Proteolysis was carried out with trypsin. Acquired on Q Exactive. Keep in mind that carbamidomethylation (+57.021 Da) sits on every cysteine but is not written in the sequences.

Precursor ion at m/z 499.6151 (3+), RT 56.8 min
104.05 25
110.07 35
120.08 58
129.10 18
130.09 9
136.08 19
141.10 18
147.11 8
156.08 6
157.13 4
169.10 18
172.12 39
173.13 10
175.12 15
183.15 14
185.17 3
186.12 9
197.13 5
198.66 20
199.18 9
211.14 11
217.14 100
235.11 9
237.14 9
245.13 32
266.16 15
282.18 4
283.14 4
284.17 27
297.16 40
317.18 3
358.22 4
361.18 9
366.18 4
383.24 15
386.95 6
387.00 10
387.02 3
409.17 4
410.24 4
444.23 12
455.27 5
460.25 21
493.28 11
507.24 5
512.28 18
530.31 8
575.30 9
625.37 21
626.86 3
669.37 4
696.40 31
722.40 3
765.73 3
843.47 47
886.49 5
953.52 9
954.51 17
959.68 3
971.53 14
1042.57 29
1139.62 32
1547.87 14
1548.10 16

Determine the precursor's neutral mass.
That works out to 1495.823 Da: (m/z − 1.00728) × 3.

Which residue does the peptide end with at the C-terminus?
K, that is, lysine.

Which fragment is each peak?
147.11 y1, 284.17 y2, 383.24 y3, 512.28 y4, 625.37 y5, 696.40 y6, 843.47 y7, 971.53 y8, 1042.57 y9, 1139.62 y10, 626.86 y11^2+, 245.13 b2, 358.22 b3, 455.27 b4, 129.10 y1-18, 130.09 y1-17, 266.16 y2-18, 953.52 y8-18, 954.51 y8-17, 217.14 a2, 141.10 int(PA-28), 169.10 int(PA), 183.15 int(LP-28), 211.14 int(LP), 237.14 int(VH), 282.18 int(LPA), 297.16 int(PAQ), 366.18 int(EVH), 410.24 int(LPAQ), 444.23 int(PAQF), 104.05 imm(M), 110.07 imm(H), 120.08 imm(F)

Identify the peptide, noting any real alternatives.
#1 MILPAQFAIEVHK (99%)

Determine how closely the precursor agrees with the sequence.
With a calculated m/z of 499.6146, the error comes to +0.9 ppm.